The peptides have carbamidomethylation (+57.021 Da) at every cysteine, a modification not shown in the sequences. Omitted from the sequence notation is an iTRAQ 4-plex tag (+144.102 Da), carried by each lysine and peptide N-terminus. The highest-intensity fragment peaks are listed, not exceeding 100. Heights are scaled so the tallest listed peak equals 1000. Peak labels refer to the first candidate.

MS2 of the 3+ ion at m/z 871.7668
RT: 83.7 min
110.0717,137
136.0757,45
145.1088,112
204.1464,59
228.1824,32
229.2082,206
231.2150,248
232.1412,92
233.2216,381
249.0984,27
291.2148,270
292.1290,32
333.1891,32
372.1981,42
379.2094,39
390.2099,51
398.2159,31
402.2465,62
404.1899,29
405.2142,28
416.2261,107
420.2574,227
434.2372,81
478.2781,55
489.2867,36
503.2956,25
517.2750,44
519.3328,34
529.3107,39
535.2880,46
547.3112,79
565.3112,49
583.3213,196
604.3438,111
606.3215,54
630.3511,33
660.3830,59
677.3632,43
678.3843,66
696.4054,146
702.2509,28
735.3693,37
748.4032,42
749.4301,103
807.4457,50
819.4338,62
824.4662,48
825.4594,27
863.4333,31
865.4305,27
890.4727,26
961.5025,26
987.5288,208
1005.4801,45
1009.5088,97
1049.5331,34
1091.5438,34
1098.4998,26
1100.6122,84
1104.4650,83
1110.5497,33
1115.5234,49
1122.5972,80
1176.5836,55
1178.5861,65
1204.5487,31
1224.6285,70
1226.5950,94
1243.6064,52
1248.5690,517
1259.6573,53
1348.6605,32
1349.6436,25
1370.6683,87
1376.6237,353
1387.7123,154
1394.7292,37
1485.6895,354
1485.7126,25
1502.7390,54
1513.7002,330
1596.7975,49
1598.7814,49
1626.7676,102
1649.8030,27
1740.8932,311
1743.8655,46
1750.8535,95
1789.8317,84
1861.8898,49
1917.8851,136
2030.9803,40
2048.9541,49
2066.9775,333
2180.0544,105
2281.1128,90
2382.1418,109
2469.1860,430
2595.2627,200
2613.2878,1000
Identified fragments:
  291.21 y1
  420.26 y2
  583.32 y3
  696.41 y4
  824.47 y5
  987.53 y6
  1100.61 y7
  1502.74 y10
  1649.80 y11
  1750.85 y12
  1005.48 y14²⁺
  2066.98 y15
  2180.05 y16
  2281.11 y17
  2382.14 y18
  232.14 b1
  333.19 b2
  434.24 b3
  604.34 b5
  863.43 b7
  1248.57 b10
  1376.62 b11
  1626.77 b13
  1789.83 b14
  1917.89 b15
  2030.98 b16
  402.25 y2-H2O
  565.31 y3-H2O
  807.45 y5-NH3
  1485.71 y10-NH3
  1861.89 y13-NH3
  2048.95 y15-H2O
  416.23 b3-H2O
  529.31 b4-H2O
  204.15 a1
  1598.78 a13
  2613.29 parent
  292.13 int. YQ
  379.21 int. QHL
  405.21 int. LYQ
  110.07 immonium H
  136.08 immonium Y
  145.11 intact tag
Potential peptides:
1. STTLGMQTFDQHLYQLYEK plus a sodium ion in place of a proton (+21.982 Da), site not determined | 90%
Protein's organism: Neisseria gonorrhoeae
Precursor neutral mass: 2612.279 Da

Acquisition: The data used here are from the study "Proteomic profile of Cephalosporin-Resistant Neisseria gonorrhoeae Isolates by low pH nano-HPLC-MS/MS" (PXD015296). The sample derives from Neisseria gonorrhoeae. Sample conditions: material: cells; medium: GC agar; time: 20 h growth; extract: whole-cell lysate, tryptic peptides; itraq channels: reference strain ATCC 49226 (114) and three cephalosporin-resistant clinical isolates (115, 116, 117). Protein cleavage by trypsin. The instrument in this experiment was Q Exactive.